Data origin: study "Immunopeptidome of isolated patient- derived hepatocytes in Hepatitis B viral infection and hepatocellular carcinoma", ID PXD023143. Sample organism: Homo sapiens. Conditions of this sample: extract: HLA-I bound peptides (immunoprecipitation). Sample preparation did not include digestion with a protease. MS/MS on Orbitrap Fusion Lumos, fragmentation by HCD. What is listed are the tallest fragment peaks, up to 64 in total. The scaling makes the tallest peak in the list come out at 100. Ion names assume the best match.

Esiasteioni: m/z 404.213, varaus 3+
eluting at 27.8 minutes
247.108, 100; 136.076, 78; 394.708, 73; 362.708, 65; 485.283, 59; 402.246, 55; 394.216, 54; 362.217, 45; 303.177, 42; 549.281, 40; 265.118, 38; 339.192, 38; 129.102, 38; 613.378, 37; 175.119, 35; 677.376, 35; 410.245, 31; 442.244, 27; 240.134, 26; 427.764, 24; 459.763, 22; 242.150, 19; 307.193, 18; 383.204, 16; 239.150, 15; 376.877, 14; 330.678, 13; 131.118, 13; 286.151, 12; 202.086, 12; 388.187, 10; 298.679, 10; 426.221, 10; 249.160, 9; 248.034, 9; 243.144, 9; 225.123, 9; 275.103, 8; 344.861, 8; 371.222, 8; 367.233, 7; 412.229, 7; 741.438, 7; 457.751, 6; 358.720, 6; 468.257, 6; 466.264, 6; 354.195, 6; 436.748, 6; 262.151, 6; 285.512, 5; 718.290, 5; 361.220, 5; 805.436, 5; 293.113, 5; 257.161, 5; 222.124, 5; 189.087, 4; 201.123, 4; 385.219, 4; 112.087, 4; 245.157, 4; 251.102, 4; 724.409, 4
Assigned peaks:
- 175.119: y1
- 303.177: y2
- 402.246: y3
- 549.281: y4
- 677.376: y5
- 339.192: y5++
- 805.436: y6
- 459.763: y7++
- 293.113: b2
- 286.151: y2-NH3
- 385.219: y3-NH3
- 485.283: y4-CH4SO
- 613.378: y5-CH4SO
- 307.193: y5-CH4SO++
- 330.678: y5-NH3++
- 741.438: y6-CH4SO
- 394.708: y6-NH3++
- 427.764: y7-CH4SO++
- 275.103: b2-H2O
- 388.187: b3-H2O
- 265.118: a2
- 112.087: Imm-R-NH3
- 136.076: Imm-Y
Peptide: EYLQKM[+15.9949]VQR
Probability: 0.99
Chemical formula: C52H87N15O16S
Theoretical neutral mass: 1209.6176 Da
Cleavages seen: 7 of 8
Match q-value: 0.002
Source protein: Structural maintenance of chromosomes protein 5 (SMC5, Q8IY18)
Measured neutral mass: 1209.617 Da
Residues whose order the peaks leave open: E1-Y2